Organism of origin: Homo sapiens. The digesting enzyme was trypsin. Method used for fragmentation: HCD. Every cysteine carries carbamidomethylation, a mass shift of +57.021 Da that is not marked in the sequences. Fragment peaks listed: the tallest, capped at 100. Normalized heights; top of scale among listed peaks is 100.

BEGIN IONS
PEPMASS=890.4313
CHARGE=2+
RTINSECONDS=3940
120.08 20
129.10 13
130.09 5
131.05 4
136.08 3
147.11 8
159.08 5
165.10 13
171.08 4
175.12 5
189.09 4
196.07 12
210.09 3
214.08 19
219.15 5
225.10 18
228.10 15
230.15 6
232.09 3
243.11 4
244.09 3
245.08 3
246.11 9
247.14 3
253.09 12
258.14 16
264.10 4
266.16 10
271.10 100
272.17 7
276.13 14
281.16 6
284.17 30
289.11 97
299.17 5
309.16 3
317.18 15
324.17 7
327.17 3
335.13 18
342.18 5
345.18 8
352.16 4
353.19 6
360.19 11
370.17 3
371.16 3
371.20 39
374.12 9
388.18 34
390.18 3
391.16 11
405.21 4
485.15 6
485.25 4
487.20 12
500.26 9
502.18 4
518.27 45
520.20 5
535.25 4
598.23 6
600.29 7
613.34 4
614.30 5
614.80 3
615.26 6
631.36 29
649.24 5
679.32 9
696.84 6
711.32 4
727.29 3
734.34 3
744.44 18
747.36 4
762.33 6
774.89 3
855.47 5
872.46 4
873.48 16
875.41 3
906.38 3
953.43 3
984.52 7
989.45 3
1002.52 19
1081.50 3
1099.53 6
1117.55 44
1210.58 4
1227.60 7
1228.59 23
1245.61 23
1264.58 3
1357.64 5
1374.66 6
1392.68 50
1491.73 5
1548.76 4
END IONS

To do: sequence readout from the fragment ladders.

Precursor m/z = 890.4313, charge = 2+, neutral mass = 1778.848 Da.

y series, C-terminal residue first, counted from water plus a proton (19.018):
y1 147.11: +128.09 = K
y2 284.17: +137.06 = H
y3 371.20: +87.03 = S
y4 518.27: +147.07 = F
y5 631.36: +113.09 = L/I
y6 744.44: +113.08 = L/I
y7 873.48: +129.04 = E
y8 1002.52: +129.04 = E
y9 1117.55: +115.03 = D
y10 1245.61: +128.06 = Q
y11 1392.68: +147.07 = F
y13 1548.76: +156.08 = a gap that may be G + V (this step gives no order)
From the final y ion to the full peptide (MH+): 231.10 = unidentified residues

Stepping through the b ions from the N-terminus, beginning from a proton (1.007):
b1 131.05: +130.04 = S with the terminal +43.01
b2 232.09: +101.04 = T
b3 289.11: +57.02 = G
b4 388.18: +99.07 = V
b5 535.25: +147.07 = F

The matched peptide reads [Carbamyl]-STGVFQDEELLFSHK and has a calculated mass of 1778.848 Da. The steps do not tell L from I, so the letters chosen there are not shown by the ladders.

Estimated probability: 0.99
Peak identities: 120.08 Imm-F; 129.10 y1-H2O; 130.09 y1-NH3; 131.05 b1; 147.11 y1; 159.08 internal TG; 214.08 b2-H2O; 219.15 internal VF-CO; 225.10 internal SH; 232.09 b2; 244.09 internal QD; 245.08 internal DE; 247.14 internal VF; 258.14 internal TGV; 266.16 y2-H2O; 271.10 b3-H2O; 276.13 internal FQ; 284.17 y2; 289.11 b3; 353.19 y3-H2O; 360.19 a4; 370.17 b4-H2O; 371.20 y3; 374.12 internal DEE; 388.18 b4; 391.16 internal FQD; 405.21 internal TGVF; 485.25 internal LFSH; 487.20 internal DEEL; 500.26 y4-H2O; 502.18 internal QDEE; 518.27 y4; 520.20 internal FQDE; 535.25 b5; 613.34 y5-H2O; 614.30 y10-H2O^2; 614.80 y10-NH3^2; 631.36 y5; 696.84 y11^2; 744.44 y6; 774.89 y13^2; 855.47 y7-H2O; 873.48 y7; 984.52 y8-H2O; 1002.52 y8; 1099.53 y9-H2O; 1117.55 y9; 1227.60 y10-H2O; 1228.59 y10-NH3; 1245.61 y10; 1374.66 y11-H2O; 1392.68 y11; 1548.76 y13